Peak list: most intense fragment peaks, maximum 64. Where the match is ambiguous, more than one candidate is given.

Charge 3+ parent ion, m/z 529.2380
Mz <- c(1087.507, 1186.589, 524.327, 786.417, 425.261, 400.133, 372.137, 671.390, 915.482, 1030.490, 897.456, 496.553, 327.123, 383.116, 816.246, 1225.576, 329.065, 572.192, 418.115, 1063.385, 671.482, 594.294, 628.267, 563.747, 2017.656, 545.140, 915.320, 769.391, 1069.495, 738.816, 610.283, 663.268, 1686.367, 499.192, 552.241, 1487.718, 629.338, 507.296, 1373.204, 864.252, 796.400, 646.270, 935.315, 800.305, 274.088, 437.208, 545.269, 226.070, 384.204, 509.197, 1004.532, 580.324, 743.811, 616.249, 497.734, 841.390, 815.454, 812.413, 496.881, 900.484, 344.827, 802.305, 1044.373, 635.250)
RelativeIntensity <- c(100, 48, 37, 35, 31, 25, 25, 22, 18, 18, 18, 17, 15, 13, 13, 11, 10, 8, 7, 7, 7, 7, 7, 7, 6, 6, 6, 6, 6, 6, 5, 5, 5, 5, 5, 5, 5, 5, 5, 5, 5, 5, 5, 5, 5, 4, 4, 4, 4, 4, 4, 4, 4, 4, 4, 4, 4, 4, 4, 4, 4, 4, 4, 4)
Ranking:
- DM[Oxidation]HYAKISSM[Oxidation]ENK | 60%
Peak identities:
mz,ion
372.137,a(3)
400.133,b(3)
499.192,b(4)-CH4SO
663.268,b(11)++
1186.589,y(10)

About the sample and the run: In terms of species, the sample is from Homo sapiens. Conditions of this sample: material: esophageal biopsy. Digest: trypsin. Source instrument: timsTOF Pro 2.